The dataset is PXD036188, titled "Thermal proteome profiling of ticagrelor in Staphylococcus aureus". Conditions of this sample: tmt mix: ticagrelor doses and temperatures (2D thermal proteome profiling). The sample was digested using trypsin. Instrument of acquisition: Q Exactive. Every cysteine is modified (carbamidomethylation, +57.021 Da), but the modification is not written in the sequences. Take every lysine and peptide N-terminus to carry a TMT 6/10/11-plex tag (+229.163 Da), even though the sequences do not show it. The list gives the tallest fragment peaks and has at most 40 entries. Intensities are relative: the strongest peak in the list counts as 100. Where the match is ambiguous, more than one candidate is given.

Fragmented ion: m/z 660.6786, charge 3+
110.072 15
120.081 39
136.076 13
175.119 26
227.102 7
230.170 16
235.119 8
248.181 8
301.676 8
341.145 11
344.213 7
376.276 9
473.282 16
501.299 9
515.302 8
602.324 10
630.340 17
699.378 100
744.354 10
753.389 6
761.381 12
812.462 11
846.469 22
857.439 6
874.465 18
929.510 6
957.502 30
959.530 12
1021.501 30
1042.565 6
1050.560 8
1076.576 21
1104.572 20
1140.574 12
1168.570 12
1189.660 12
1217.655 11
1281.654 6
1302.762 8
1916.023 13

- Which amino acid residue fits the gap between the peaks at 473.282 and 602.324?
  The peaks are 129.042 apart, matching glutamate (E) with residue mass 129.043.

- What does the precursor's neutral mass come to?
  Multiplying (m/z − 1.00728) by 3 gives a neutral mass of 1979.014 Da.

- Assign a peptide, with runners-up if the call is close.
  RDEMLM[Oxidation]FLPENIAR (99%)

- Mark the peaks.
  175.119: y1
473.282: y4
602.324: y5
699.378: y6
812.462: y7
959.530: y8
501.299: b2
630.340: b3
761.381: b4
874.465: b5
1021.501: b6
1168.570: b7
1281.654: b8
1042.565: y9-CH4SO
744.354: b4-NH3
857.439: b5-NH3
957.502: b6-CH4SO
1104.572: b7-CH4SO
1217.655: b8-CH4SO
846.469: a5
1140.574: a7
227.102: internal PE
341.145: internal PEN
120.081: immonium F
230.170: tag ion

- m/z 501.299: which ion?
  The peak at m/z 501.299 comes from b2, that is, the first 2 residues (RD), charge 1+.

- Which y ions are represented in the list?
  y1, y4, y5, y6, y7 and y8.